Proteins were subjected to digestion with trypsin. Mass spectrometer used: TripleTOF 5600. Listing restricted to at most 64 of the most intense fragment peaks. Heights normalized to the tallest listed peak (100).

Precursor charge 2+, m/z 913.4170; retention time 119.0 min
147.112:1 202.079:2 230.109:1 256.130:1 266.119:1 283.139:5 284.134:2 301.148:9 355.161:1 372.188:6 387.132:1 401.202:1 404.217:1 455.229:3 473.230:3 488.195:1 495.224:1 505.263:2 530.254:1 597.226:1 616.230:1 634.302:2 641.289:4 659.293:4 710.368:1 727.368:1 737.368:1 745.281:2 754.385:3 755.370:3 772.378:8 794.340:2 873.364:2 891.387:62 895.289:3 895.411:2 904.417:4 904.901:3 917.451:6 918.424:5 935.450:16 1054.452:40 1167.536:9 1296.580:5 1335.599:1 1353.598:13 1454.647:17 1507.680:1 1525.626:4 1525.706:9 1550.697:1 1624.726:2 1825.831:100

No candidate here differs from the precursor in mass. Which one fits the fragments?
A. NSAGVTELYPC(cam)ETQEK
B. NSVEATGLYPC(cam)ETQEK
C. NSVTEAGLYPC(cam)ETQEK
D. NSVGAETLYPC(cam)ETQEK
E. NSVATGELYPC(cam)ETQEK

Choice E (NSVATGELYPC(cam)ETQEK). Number of matched b and y ions: 16 for A, 16 for B, 16 for C, 16 for D and 22 for E.

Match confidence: 0.99
Labelled peaks: 147.11 is y1; 404.22 is y3; 505.26 is y4; 634.30 is y5; 794.34 is y6; 891.39 is y7; 1054.45 is y8; 1167.54 is y9; 1296.58 is y10; 1353.60 is y11; 1454.65 is y12; 1525.71 is y13; 1624.73 is y14; 202.08 is b2; 301.15 is b3; 372.19 is b4; 473.23 is b5; 530.25 is b6; 659.29 is b7; 772.38 is b8; 935.45 is b9; 1550.70 is b14; 873.36 is y7-H2O; 1335.60 is y11-H2O; 1507.68 is y13-H2O; 283.14 is b3-H2O; 355.16 is b4-NH3; 455.23 is b5-H2O; 641.29 is b7-H2O; 754.39 is b8-H2O; 755.37 is b8-NH3; 917.45 is b9-H2O; 918.42 is b9-NH3; 904.42 is parent-H2O^2+; 904.90 is parent-NH3^2+; 1825.83 is parent; 387.13 is int(PC(cam)E); 401.20 is int(TGEL); 488.20 is int(ETQE); 745.28 is int(PC(cam)ETQE)